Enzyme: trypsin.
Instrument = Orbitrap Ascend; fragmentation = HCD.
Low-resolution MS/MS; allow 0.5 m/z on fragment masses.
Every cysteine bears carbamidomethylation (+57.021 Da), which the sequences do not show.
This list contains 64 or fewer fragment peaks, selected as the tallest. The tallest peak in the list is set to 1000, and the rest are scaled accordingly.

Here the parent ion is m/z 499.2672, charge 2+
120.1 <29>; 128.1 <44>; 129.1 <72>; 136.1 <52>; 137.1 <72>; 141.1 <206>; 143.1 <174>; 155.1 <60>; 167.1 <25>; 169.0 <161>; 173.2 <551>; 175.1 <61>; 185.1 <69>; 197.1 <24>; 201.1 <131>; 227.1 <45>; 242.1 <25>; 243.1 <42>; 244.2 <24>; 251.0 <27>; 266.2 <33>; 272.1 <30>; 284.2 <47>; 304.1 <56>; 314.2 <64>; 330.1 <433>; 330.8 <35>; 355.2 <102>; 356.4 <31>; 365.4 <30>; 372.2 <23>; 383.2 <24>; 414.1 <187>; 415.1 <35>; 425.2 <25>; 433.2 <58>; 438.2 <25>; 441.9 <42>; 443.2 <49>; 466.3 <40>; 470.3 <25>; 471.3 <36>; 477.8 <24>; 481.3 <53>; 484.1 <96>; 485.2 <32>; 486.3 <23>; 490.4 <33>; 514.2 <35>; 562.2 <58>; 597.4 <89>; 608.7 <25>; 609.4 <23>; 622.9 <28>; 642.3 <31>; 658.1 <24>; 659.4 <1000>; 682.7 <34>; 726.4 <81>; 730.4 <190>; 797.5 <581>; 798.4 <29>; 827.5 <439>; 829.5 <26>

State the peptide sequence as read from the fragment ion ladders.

The precursor ion (m/z 499.2672, charge 2+) has a neutral mass of 996.520 Da.

The y series is read from the C-terminus and starts from water plus a proton (19.018):
y? 155.1: +136.1 = residues left unassigned
y? 284.2: +129.1 = E
y? 355.2: +71.0 = A
y? 484.1: +128.9 = E
y? 597.4: +113.3 = L/I
y? 726.4: +129.0 = E
y? 797.5: +71.1 = A
Last y -> MH+ (whole peptide): 200.0 = maybe A + E, or L/I + S, or T + V; order not shown

The b-ion series, read from the N-terminus, with a start of 1.007 (one proton):
b2 201.1: +200.1 = maybe A + E, or L/I + S, or T + V; order not shown
b3 272.1: +71.0 = A
b5 514.2: +242.1 = maybe E + L/I, or K/Q + N; order not shown

These steps get as far as [200.1]AELEAE[136.1], leaving the gaps open. Leu and Ile weigh the same, so both are written L.

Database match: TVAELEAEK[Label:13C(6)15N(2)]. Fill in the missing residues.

TV accounts for the 200.1 gap (calc. 200.116).
K[Label:13C(6)15N(2)] accounts for the 136.1 gap (calc. 136.109).
Calculated mass 996.522 Da; observed 996.520 Da.

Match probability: 0.99
Annotated peaks: y(1)-H2O at 137.1 | y(1) at 155.1 | a(2) at 173.2 | b(2) at 201.1 | y(2)-H2O at 266.2 | b(3) at 272.1 | y(2) at 284.2 | y(3) at 355.2 | y(3) M+1 at 356.4 | b(4)-H2O at 383.2 | y(4)-H2O at 466.3 | y(4) at 484.1 | y(4) M+1 at 485.2 | b(5) at 514.2 | y(5) at 597.4 | y(6) at 726.4 | y(7) at 797.5 | y(7) M+1 at 798.4